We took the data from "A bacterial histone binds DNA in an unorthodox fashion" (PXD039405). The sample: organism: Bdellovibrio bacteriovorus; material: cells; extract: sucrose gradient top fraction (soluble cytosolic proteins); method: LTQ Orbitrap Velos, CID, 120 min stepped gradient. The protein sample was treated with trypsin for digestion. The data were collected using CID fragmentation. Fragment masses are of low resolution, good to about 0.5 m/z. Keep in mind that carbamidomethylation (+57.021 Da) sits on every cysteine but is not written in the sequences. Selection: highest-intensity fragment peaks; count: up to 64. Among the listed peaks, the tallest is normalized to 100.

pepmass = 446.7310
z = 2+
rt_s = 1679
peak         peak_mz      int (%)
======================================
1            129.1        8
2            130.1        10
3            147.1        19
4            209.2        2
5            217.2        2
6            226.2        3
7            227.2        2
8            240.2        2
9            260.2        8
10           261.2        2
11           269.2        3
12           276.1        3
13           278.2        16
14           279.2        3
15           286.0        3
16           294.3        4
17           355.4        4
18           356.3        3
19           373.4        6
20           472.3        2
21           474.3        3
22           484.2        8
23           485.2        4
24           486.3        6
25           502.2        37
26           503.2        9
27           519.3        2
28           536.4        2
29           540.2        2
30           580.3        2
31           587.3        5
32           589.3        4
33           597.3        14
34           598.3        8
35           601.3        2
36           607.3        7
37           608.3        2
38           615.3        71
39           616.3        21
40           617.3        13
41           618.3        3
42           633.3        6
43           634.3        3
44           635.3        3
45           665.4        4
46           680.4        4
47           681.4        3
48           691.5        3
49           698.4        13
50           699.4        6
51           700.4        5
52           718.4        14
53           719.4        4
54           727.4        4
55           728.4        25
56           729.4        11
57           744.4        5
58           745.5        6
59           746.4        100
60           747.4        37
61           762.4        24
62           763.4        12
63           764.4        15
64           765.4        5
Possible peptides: {"ERSELMK": "near certain"}
Chemical formula: C36H65N11O13S | Precursor mass error: -1.1 ppm | Matched intensity: 67% | Cleavages seen: 5 of 6 | Protein match: Protein GrpE (grpE, Q6MGQ3) | Position in protein: 55-61 | Protein's organism: Bdellovibrio bacteriovorus | Neutral mass: 891.447 Da | Order not fixed by the main ion series: S3-E4
Peak labels:
746.4 b6
615.3 b5
747.4 b6+i
502.2 b4
728.4 b6-H2O
616.3 b5+i
147.1 y1
278.2 y2
597.3 b5-H2O
718.4 a6
763.4 y6
130.1 y1-NH3
484.2 b4-H2O
129.1 y1-H2O
260.2 y2-H2O
607.3 y5
745.5 y6-H2O
587.3 a5
589.3 y5-H2O
269.2 b2-NH3
474.3 a4
608.3 y5+i